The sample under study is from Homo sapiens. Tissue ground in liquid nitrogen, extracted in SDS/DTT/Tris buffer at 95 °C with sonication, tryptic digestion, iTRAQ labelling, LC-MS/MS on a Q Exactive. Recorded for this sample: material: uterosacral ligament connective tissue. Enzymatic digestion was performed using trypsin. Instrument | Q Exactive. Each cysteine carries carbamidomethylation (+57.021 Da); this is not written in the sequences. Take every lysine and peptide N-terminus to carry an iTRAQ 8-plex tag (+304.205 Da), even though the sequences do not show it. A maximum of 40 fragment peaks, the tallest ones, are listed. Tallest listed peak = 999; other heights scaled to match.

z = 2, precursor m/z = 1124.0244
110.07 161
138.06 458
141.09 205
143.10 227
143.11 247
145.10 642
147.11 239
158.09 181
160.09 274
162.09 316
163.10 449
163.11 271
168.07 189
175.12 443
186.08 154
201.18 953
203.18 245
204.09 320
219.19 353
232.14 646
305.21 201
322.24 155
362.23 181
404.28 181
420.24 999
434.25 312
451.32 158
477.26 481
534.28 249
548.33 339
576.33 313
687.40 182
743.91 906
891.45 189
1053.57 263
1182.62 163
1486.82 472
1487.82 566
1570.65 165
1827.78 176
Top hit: DGVTGPGFTLSGSCCQGSR (highly likely, 90%)
Chemical formula: C84[13C]7H147N28[15N]O33S2
Mass error: -0.9 ppm
Matched intensity: 22%
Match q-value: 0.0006
Species: Homo sapiens
Observed mass: 2246.034 Da
Order not fixed by the main ion series: T4-S18
Peak identities: 158.09 is y(1)-NH3, 175.12 is y(1), 305.21 is intact tag, 420.24 is b(1), 477.26 is b(2), 548.33 is a(3), 576.33 is b(3)